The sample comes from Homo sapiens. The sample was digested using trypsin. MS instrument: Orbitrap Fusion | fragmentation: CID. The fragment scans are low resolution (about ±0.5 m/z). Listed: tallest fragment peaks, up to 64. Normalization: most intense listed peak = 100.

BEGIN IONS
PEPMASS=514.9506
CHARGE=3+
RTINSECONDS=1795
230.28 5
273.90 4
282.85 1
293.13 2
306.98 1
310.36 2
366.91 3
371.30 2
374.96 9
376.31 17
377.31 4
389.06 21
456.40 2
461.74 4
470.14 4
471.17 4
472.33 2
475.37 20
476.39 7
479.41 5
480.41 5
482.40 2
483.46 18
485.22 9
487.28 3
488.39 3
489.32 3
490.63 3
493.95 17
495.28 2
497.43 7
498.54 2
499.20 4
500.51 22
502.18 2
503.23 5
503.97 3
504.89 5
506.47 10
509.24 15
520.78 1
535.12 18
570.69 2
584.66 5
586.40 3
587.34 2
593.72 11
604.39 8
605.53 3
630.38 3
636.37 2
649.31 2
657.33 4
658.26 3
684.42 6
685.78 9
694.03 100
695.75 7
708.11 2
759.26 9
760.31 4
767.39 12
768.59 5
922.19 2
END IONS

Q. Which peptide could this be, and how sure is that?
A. [+229.1629]-C[+57.0215]RTEYEVK[+229.1629]
Certainty: 0.99
Other candidates: none

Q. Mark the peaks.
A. [(389.06, "b4++"), (475.37, "y2"), (535.12, "b6++"), (376.31, "y1"), (509.24, "precursor-H2O+++"), (767.39, "y4"), (604.39, "y3"), (476.39, "y2 13C"), (768.59, "y4 13C"), (377.31, "y1 13C"), (605.53, "y3 13C"), (630.38, "b3-NH3"), (586.40, "y3-H2O")]

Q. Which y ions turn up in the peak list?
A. y1, y2, y3 and y4.